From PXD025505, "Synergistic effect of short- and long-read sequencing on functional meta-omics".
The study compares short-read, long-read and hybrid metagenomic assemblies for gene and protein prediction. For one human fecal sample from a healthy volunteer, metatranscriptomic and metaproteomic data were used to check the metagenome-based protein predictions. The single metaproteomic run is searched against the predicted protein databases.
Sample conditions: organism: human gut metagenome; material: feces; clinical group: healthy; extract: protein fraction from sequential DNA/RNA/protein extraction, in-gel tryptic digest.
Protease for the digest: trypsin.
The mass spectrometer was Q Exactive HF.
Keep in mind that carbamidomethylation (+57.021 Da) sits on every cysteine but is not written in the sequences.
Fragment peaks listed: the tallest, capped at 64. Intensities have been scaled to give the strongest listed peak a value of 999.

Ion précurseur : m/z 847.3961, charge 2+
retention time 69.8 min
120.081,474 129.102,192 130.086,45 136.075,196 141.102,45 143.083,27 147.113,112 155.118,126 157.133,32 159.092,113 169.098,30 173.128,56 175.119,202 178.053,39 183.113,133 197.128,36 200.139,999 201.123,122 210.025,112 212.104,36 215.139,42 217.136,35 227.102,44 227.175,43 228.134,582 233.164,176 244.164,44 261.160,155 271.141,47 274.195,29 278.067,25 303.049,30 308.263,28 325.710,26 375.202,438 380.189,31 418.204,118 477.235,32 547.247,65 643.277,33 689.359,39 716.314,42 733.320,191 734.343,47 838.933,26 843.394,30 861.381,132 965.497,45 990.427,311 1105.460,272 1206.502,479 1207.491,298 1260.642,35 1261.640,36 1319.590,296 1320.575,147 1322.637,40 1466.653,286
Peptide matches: {"NIFLTDEQWENER": "secure"}
Modifications: none; Formula: C74H108N20O26; Calculated monoisotopic mass: 1692.7744 Da; Error: +1.9 ppm; Bonds covered: 10 of 12; Residues the ladder does not order: N1-I2, N11-E12
Fragment ions:
120.081,474[immonium F] 129.102,192[?] 130.086,45[?] 136.075,196[?] 141.102,45[?] 143.083,27[?] 147.113,112[?] 155.118,126[?] 157.133,32[?] 159.092,113[immonium W] 169.098,30[?] 173.128,56[?] 175.119,202[y1] 178.053,39[?] 183.113,133[?] 197.128,36[internal LT-H2O] 200.139,999[a2] 201.123,122[?] 210.025,112[?] 212.104,36[?] 215.139,42[internal LT] 217.136,35[?] 227.102,44[?] 227.175,43[?] 228.134,582[b2] 233.164,176[internal IF-CO] 244.164,44[?] 261.160,155[internal IF] 271.141,47[?] 274.195,29[?] 278.067,25[?] 303.049,30[?] 308.263,28[?] 325.710,26[?] 375.202,438[b3] 380.189,31[?] 418.204,118[y3] 477.235,32[internal FLTD] 547.247,65[y4] 643.277,33[?] 689.359,39[?] 716.314,42[?] 733.320,191[y5] 734.343,47[?] 838.933,26[?] 843.394,30[?] 861.381,132[y6] 965.497,45[?] 990.427,311[y7] 1105.460,272[y8] 1206.502,479[y9] 1207.491,298[?] 1260.642,35[?] 1261.640,36[?] 1319.590,296[y10] 1320.575,147[?] 1322.637,40[?] 1466.653,286[y11]